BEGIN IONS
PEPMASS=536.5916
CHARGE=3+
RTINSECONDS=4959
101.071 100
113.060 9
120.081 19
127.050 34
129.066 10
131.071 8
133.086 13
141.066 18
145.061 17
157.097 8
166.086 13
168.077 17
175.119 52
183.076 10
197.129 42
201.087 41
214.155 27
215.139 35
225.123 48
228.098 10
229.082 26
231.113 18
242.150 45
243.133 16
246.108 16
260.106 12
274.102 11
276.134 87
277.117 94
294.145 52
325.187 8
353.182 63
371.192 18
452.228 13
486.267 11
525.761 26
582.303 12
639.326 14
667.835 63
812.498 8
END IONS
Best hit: [Carbamidomethyl]-DTGNLFC[Carbamidomethyl]TRPVDR
ID confidence: 45%
Other contenders: D[Carbamidomethyl]TGNLFC[Carbamidomethyl]TRPVDR [15%]; other [40%]
The site of the modification is ambiguous.
Annotation (best match): y1 175.119, y4 486.267, y7^2 452.228, y8^2 525.761, y9^2 582.303, y10^2 639.326, y11^2 667.835, b2 274.102, a1 145.061, a2 246.108, immonium F 120.081

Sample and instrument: Organism of origin: Homo sapiens. Conditions of this sample: material: skin stratum corneum (tape strip); clinical group: actinic keratosis lesion. Digestion: trypsin. The measurements used Q Exactive as the mass spectrometer and HCD for fragmentation.